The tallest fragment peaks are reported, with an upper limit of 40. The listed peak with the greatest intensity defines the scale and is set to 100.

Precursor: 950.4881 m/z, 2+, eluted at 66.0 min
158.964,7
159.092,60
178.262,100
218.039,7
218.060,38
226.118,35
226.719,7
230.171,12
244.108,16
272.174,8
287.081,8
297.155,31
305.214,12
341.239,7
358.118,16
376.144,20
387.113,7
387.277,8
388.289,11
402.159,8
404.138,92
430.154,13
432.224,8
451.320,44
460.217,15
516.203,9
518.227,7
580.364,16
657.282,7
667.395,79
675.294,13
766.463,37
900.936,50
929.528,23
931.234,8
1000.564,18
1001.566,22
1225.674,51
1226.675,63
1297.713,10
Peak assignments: y1 at 451.320 | y2 at 580.364 | y3 at 667.395 | y4 at 766.463 | y5 at 929.528 | y6 at 1000.564 | y8 at 1225.674 | b2 at 218.060 | b3 at 404.138 | b6 at 675.294 | b6-H2O at 657.282 | a3 at 376.144 | internal PQ at 226.118 | internal GW at 244.108 | internal APQ at 297.155 | internal PQAY at 460.217 | imm W at 159.092 | intact tag at 305.214 | y6+i at 1001.566 | y8+i at 1226.675
Peptide: C[+57.0215]GWLSAPQAYVSEK[+304.2071]
Confidence: confident, 99%
Runners-up: none found
PTMs: carbamidomethylation on C1 and a TMTpro tag on K14
Monoisotopic mass: 1898.9521 Da
Matched intensity: 69%

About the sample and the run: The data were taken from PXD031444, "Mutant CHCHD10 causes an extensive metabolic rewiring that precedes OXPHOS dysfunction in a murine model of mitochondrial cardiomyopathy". In terms of species, the sample is from Mus musculus. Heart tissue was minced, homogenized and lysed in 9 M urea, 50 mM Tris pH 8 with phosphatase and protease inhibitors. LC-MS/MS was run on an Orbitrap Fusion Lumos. Recorded for this sample: material: heart. The digestion used trypsin. The fragmentation method was HCD, and the measurements were made on Orbitrap Fusion Lumos.